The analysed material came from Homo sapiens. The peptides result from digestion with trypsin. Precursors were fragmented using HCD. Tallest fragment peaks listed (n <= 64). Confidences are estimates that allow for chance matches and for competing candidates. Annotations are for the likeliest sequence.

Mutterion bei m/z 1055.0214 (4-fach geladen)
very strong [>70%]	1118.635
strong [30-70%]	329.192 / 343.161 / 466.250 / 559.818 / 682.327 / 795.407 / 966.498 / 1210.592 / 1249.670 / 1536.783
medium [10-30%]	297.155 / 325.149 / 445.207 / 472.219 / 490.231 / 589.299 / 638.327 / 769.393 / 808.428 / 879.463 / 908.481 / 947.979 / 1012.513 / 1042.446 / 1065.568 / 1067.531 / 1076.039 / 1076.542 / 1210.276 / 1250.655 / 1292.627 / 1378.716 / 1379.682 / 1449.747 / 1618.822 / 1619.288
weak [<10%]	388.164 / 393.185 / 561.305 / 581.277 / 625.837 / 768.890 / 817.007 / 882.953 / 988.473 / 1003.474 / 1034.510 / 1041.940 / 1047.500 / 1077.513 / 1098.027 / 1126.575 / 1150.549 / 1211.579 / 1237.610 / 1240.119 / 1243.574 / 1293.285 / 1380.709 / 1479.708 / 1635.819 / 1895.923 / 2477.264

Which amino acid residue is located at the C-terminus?
R, arginine.

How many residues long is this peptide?
38 residues long.

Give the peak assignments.
1118.635  y10
466.250  y4
343.161  b3
795.407  y7
1536.783  y14
329.192  y3
1249.670  y11
682.327  y6
559.818  y10^2
325.149  b3-H2O
1067.531  y19-NH3^2
490.231  b4
947.979  y17^2
1378.716  y12
908.481  y8
472.219  b4-H2O
589.299  b5
1076.542  y19^2 M+1
1449.747  y13
1210.276  y33^3
1076.039  y19^2
1618.822  y29^2
768.890  y14^2
1240.119  y22^2
393.185  int. GPTH
561.305  a5
388.164  int. QQM
581.277  y5
1098.027  b20^2

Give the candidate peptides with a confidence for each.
{"ENVFVGPTHPVGQDNFTQVQQMQVSAEMPLILTDHPGR": "very strong, 99%"}

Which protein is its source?
Protein TASOR 2 (TASOR2, Q5VWN6), residues 1452 to 1489.

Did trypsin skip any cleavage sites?
No missed cleavages.

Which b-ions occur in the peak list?
b3, b4, b5 and b20.